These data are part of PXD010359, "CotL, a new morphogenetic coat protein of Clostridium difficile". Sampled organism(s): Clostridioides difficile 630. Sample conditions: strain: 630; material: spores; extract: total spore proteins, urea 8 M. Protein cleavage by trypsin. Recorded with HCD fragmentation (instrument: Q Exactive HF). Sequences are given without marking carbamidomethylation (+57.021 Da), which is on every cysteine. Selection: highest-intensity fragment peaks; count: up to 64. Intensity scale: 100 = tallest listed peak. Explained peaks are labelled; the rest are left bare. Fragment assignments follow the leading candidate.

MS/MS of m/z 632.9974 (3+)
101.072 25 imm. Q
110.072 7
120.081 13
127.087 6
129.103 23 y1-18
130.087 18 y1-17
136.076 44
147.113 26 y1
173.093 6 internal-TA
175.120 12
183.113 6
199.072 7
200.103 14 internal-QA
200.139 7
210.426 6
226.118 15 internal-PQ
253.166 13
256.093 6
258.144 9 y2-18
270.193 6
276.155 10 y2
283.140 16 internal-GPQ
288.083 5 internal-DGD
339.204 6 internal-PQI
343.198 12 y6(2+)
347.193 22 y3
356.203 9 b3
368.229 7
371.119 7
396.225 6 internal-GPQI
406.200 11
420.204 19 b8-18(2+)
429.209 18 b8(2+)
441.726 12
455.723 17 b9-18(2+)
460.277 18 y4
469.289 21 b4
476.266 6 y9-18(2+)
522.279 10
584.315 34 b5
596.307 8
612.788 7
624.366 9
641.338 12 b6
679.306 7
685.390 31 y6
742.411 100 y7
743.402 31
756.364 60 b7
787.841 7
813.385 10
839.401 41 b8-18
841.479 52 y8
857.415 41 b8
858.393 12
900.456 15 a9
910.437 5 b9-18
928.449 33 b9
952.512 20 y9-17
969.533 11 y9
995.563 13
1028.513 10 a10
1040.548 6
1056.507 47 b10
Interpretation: RQAIDGDTAQVGPQIAEK
Confidence: 99%
Other candidates: none found
Molecular formula: C79H133N25O29; Calculated monoisotopic mass: 1895.9701 Da; Error: +0.1 ppm; Matched intensity: 74%; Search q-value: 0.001